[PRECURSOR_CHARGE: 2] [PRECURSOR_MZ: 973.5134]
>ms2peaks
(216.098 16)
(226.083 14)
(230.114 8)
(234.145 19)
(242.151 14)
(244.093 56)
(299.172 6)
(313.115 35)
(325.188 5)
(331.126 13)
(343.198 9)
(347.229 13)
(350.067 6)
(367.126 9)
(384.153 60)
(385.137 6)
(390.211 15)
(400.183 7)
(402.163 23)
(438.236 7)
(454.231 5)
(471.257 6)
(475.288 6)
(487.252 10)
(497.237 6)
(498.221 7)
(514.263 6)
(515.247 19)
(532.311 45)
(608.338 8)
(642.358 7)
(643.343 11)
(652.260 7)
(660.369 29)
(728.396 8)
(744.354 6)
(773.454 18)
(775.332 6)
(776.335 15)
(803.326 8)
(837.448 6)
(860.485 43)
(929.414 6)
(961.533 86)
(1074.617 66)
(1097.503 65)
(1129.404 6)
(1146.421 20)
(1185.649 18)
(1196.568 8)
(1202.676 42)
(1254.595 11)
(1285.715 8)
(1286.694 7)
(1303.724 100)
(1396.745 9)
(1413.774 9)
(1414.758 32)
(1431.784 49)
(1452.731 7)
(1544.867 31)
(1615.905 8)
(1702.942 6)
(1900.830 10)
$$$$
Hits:
  NESALQTQITSLQGQISK - secure
Elemental formula: C81H140N24O31 | Precursor mass error: +0.3 ppm | Bond coverage: 15 of 17 | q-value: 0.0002 | Protein's organism: Saccharomyces cerevisiae | Precursor neutral mass: 1945.012 Da | Order not fixed by the main ion series: N1-E2, S17-K18
Ion assignments: 234.145 [y_2], 347.229 [y_3], 475.288 [y_4], 532.311 [y_5], 660.369 [y_6], 773.454 [y_7], 860.485 [y_8], 961.533 [y_9], 1074.617 [y_10], 1202.676 [y_11], 1303.724 [y_12], 1431.784 [y_13], 1544.867 [y_14], 1615.905 [y_15], 1702.942 [y_16], 244.093 [b_2], 331.126 [b_3], 402.163 [b_4], 515.247 [b_5], 744.354 [b_7], 642.358 [y_6-H2O], 643.343 [y_6-NH3], 1185.649 [y_11-NH3], 1285.715 [y_12-H2O], 1286.694 [y_12-NH3], 1413.774 [y_13-H2O], 1414.758 [y_13-NH3], 226.083 [b_2-H2O], 313.115 [b_3-H2O], 384.153 [b_4-H2O], 385.137 [b_4-NH3], 497.237 [b_5-H2O], 498.221 [b_5-NH3], 216.098 [a_2], 487.252 [a_5], 230.114 [internal QT], 242.151 [internal LQ], 299.172 [internal LQG], 325.188 [internal LQT-H2O], 343.198 [internal LQT], 471.257 [internal LQTQ]

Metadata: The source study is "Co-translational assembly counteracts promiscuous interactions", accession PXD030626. Organism(s): Saccharomyces cerevisiae. The sample: material: affinity pull-down eluate. Proteolysis was carried out with trypsin. The mass spectrometer used for acquisition was Orbitrap Fusion Lumos. Fragment peaks have been charge-reduced to 1+ wherever their charge could be determined.